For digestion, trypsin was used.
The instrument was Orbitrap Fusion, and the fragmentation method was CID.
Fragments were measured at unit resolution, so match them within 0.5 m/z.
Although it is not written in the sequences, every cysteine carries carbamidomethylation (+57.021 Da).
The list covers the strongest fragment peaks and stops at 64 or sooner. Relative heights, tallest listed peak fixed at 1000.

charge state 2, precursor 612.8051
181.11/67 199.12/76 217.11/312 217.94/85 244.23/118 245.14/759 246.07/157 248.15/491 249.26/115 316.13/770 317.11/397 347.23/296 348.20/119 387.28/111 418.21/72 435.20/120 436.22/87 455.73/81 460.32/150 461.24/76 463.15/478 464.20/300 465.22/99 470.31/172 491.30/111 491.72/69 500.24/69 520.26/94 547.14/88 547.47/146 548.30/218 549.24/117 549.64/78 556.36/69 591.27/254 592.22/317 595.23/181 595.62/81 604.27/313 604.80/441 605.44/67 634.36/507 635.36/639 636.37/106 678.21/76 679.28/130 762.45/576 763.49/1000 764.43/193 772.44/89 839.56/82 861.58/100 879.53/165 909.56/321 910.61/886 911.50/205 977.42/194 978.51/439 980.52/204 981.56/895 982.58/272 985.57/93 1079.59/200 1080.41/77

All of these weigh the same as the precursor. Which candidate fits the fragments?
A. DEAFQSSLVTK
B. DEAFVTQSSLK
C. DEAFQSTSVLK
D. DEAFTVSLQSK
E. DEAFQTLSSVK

A = DEAFQSSLVTK. Tally of matched b and y ions: 15 for A, 8 for B, 11 for C, 7 for D and 10 for E.

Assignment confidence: 0.99
Ions assigned: a2 at 217.11 | b2 at 245.14 | y2 at 248.15 | b3 at 316.13 | y3 at 347.23 | a4 at 435.20 | y4 at 460.32 | b4 at 463.15 | y5 at 547.47 | b5 at 591.27 | precursor-H2O++ at 604.27 | y6 at 634.36 | b6 at 678.21 | y7 at 762.45 | y8 at 909.56 | b9 at 977.42 | y9 at 980.52